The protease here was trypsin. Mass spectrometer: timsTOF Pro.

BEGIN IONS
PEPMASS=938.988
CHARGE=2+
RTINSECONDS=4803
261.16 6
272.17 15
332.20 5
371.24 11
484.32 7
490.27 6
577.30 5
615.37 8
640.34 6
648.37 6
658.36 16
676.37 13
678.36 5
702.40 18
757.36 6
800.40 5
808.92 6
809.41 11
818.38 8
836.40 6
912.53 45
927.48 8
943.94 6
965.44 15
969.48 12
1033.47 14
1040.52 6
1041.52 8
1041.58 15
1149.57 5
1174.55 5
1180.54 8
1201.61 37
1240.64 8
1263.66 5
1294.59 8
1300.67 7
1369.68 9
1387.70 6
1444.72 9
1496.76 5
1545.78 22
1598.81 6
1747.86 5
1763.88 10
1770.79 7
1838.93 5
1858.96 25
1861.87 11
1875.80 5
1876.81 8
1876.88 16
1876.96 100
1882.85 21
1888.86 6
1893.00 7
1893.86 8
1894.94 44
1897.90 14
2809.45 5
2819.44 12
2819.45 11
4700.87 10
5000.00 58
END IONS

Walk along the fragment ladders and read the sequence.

Since the precursor at m/z 938.988 has charge 2+, its neutral mass is 1875.961 Da.

y series, C-terminal end first, starting from the mass of water plus a proton (19.018):
y2 272.17: +253.15 = a gap consistent with P + R
y3 371.24: +99.07 = V
y4 484.32: +113.08 = L/I
y5 615.37: +131.05 = M
y6 702.40: +87.03 = S
y8 912.53: +210.13 = a gap consistent with L/I + P
y9 1041.58: +129.05 = E
y10 1201.61: +160.03 = C(+57.02)
y11 1300.67: +99.06 = V
y12 1387.70: +87.03 = S
y13 1444.72: +57.02 = G
y14 1545.78: +101.06 = T
y16 1763.88: +218.10 = a gap consistent with A + F
Beyond the last y ion, up to the whole peptide (MH+): 113.09 = L/I

In the b series, reading runs from the N-terminus and begins at a proton (1.007):
b2 261.16: +260.15 = a gap consistent with F + L/I
b3 332.20: +71.04 = A
b5 490.27: +158.07 = a gap consistent with A + S, or G + T
b6 577.30: +87.03 = S
b7 676.37: +99.07 = V
b8 836.40: +160.03 = C(+57.02)
b9 965.44: +129.04 = E

Between the cleavages of b 261.16 and y 1763.88, by the precursor mass: 147.06 = F

So far the sequence reads LFATGSVC(+57.02)E[gap 210.13]SMLV[gap 253.15], with masses in place of the unread parts. I and L are not distinguished.

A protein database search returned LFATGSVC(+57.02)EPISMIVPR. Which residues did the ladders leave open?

The gap of 210.13 is PI, calculated 210.137.
The gap of 253.15 is PR, calculated 253.154.
The peptide's calculated mass is 1875.959 Da.

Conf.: almost certain, 99%
Fragment matches: 272.17: y2, 371.24: y3, 484.32: y4, 615.37: y5, 702.40: y6, 912.53: y8, 1041.58: y9, 1201.61: y10, 1300.67: y11, 1387.70: y12, 1444.72: y13, 1545.78: y14, 808.92: y15^2+, 1763.88: y16, 261.16: b2, 332.20: b3, 490.27: b5, 577.30: b6, 676.37: b7, 836.40: b8, 965.44: b9, 1369.68: y12-H2O, 1598.81: y15-H2O, 800.40: y15-NH3^2+, 658.36: b7-H2O, 818.38: b8-H2O, 648.37: a7, 1876.96: precursor, 809.41: y15^2+ 13C